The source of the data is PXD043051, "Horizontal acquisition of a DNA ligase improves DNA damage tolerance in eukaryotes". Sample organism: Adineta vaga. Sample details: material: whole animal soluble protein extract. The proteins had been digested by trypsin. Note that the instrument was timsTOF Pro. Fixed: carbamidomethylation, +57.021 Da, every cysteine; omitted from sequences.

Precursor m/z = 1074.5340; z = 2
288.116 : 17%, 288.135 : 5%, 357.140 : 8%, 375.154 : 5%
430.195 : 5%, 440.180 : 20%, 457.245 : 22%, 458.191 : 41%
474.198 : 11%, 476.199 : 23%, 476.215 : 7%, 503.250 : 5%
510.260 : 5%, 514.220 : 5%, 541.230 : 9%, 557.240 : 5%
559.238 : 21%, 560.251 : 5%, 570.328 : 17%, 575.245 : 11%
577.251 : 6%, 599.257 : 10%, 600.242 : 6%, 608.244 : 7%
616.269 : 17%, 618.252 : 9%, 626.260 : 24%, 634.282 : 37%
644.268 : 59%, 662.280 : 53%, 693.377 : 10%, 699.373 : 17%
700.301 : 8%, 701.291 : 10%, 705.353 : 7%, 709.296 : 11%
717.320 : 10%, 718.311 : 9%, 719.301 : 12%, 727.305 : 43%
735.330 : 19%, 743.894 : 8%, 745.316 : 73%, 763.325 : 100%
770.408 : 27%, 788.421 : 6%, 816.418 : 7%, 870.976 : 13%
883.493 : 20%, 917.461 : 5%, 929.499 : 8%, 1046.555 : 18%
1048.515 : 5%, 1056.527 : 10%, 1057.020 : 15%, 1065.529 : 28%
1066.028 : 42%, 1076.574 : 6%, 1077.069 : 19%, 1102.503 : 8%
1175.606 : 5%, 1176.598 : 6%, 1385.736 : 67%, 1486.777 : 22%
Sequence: ADTSTWTPLEYIAELFYK
Match probability: 0.99
Could also be: n/a
Modifications: none
Elemental formula: C102H146N20O31
Theoretical neutral mass: 2147.0463 Da
Error: +3.3 ppm
Matched intensity: 66%
Fragment ions:
288.116 : 17% b3, 288.135 : 5% internal-TW, 357.140 : 8% b4-H2O, 375.154 : 5% b4
430.195 : 5% unassigned, 440.180 : 20% unassigned, 457.245 : 22% y3, 458.191 : 41% b5-H2O
474.198 : 11% unassigned, 476.199 : 23% b5, 476.215 : 7% internal-TSTW, 503.250 : 5% internal-PLEY
510.260 : 5% unassigned, 514.220 : 5% unassigned, 541.230 : 9% unassigned, 557.240 : 5% unassigned
559.238 : 21% unassigned, 560.251 : 5% unassigned, 570.328 : 17% y4, 575.245 : 11% unassigned
577.251 : 6% unassigned, 599.257 : 10% unassigned, 600.242 : 6% unassigned, 608.244 : 7% unassigned
616.269 : 17% unassigned, 618.252 : 9% unassigned, 626.260 : 24% unassigned, 634.282 : 37% a6
644.268 : 59% b6-H2O, 662.280 : 53% b6, 693.377 : 10% y11 2+, 699.373 : 17% y5
700.301 : 8% unassigned, 701.291 : 10% unassigned, 705.353 : 7% unassigned, 709.296 : 11% unassigned
717.320 : 10% unassigned, 718.311 : 9% unassigned, 719.301 : 12% unassigned, 727.305 : 43% unassigned
735.330 : 19% a7, 743.894 : 8% y12 2+, 745.316 : 73% b7-H2O, 763.325 : 100% b7
770.408 : 27% y6, 788.421 : 6% unassigned, 816.418 : 7% unassigned, 870.976 : 13% unassigned
883.493 : 20% y7, 917.461 : 5% unassigned, 929.499 : 8% unassigned, 1046.555 : 18% y8
1048.515 : 5% unassigned, 1056.527 : 10% unassigned, 1057.020 : 15% unassigned, 1065.529 : 28% precursor-H2O 2+
1066.028 : 42% precursor-NH3 2+, 1076.574 : 6% unassigned, 1077.069 : 19% unassigned, 1102.503 : 8% b10
1175.606 : 5% y9, 1176.598 : 6% unassigned, 1385.736 : 67% y11, 1486.777 : 22% y12